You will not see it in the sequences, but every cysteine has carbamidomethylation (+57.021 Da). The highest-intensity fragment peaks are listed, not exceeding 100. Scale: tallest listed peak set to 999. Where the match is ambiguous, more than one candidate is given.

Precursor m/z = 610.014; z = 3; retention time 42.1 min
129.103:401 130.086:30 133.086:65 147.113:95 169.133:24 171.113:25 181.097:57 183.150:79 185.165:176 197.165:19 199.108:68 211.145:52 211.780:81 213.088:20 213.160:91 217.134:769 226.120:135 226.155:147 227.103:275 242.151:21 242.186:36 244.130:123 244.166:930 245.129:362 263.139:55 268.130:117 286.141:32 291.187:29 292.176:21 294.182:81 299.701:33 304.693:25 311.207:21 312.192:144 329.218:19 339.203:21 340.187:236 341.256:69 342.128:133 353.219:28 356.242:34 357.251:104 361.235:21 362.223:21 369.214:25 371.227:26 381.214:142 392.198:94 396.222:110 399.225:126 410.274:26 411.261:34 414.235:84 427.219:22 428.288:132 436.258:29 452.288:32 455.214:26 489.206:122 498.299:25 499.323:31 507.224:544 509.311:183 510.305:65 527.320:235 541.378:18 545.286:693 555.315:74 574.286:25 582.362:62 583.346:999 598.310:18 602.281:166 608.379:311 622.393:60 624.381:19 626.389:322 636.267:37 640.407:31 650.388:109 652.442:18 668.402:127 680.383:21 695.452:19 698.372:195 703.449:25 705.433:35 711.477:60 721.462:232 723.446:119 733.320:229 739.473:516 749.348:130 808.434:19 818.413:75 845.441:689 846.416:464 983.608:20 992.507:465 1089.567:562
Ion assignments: 147.113: y1+; 244.166: y2+; 357.251: y3+; 583.346: y5+; 292.176: y5++; 698.372: y6+; 845.441: y7+; 992.507: y8+; 1089.567: y9+; 545.286: y9++; 808.434: y14++; 213.160: b2+; 341.256: b3+; 428.288: b4+; 626.389: b6+; 739.473: b7+; 129.103: y1-H2O+; 130.086: y1-NH3+; 226.155: y2-H2O+; 410.274: b4-H2O+; 411.261: b4-NH3+; 608.379: b6-H2O+; 304.693: b6-H2O++; 721.462: b7-H2O+; 361.235: b7-H2O++; 185.165: a2+; 711.477: a7+; 171.113: PT-CO internal; 181.097: PT-H2O internal; 183.150: IP-CO internal; 199.108: PT internal; 211.145: IP internal; 213.088: DP internal; 217.134: PF-CO internal; 227.103: PQ[Deamidated] internal; 242.186: LK internal; 245.129: PF internal; 268.130: SPT-H2O internal; 286.141: SPT internal; 294.182: PTI-H2O internal; 311.207: LKS-H2O internal; 312.192: PTI internal; 329.218: LKS internal; 340.187: PQ[Deamidated]I internal; 342.128: DPQ[Deamidated] internal; 392.198: PFF internal; 399.225: SPTI internal; 414.235: KSPT internal; 455.214: DPQ[Deamidated]I internal; 507.224: PFFD internal; 733.320: PFFDPQ[Deamidated] internal
Proposed peptides:
1. VLKSPTIPFFDPQ[Deamidated]IPK (near certain)
Modifications: deamidation on Q13 | Molecular formula: C89H138N18O23 | Theoretical neutral mass: 1827.0182 Da | Organism: Homo sapiens | Observed mass: 1827.020 Da

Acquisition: This sample is of Homo sapiens origin. Sample conditions: material: breast milk. Fragmentation was carried out by HCD.